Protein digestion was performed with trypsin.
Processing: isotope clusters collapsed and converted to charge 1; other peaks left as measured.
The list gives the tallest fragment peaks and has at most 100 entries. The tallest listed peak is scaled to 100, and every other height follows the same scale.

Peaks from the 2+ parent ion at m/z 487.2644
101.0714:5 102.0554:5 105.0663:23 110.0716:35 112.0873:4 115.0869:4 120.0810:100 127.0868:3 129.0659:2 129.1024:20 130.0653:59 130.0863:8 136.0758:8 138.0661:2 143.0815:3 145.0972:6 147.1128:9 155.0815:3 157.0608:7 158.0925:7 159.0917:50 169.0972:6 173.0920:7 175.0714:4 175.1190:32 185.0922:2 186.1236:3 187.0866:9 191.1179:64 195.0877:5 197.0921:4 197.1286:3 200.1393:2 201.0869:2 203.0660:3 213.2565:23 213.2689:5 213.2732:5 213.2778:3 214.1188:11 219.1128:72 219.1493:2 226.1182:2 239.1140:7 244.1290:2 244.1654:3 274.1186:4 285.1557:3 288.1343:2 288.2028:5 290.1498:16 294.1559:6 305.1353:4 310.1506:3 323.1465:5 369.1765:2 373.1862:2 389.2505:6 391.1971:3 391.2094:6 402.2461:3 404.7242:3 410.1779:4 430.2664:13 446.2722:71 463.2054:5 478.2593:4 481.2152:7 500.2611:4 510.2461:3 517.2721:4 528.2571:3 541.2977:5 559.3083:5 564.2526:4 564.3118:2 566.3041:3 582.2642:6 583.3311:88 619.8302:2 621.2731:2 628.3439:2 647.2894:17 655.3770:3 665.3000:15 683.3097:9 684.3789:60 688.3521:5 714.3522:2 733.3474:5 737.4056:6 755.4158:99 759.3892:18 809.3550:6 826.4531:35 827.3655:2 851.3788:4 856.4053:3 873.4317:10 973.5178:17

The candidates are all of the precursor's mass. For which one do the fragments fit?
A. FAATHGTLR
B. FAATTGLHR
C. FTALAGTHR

A
The b and y ion matches total 12 for A, 8 for B and 2 for C.

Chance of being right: 99%
Ions assigned: 175.12 y1+ +R, 288.20 y2+ +L, 389.25 y3+ +T, 446.27 y4+ +G, 583.33 y5+ +H, 684.38 y6+ +T, 755.42 y7+ +A, 826.45 y8+ +A, 219.11 b2+ +FA, 290.15 b3+ +A, 391.20 b4+ +T, 528.26 b5+ +H, 158.09 y1-NH3+, 566.30 y5-NH3+, 737.41 y7-H2O+, 404.72 y8-H2O++, 373.19 b4-H2O+, 510.25 b5-H2O+, 191.12 a2+, 500.26 a5+, 478.26 precursor-H2O++, 973.52 precursor+, 115.09 internal-AA-CO, 143.08 internal-AA, 145.10 internal-AT-CO, 155.08 internal-AT-H2O, 173.09 internal-AT, 195.09 internal-HG, 226.12 internal-AAT-H2O, 239.11 internal-TH, 244.13 internal-AAT, 310.15 internal-ATH, 110.07 immonium H, 112.09 immonium R-NH3, 120.08 immonium F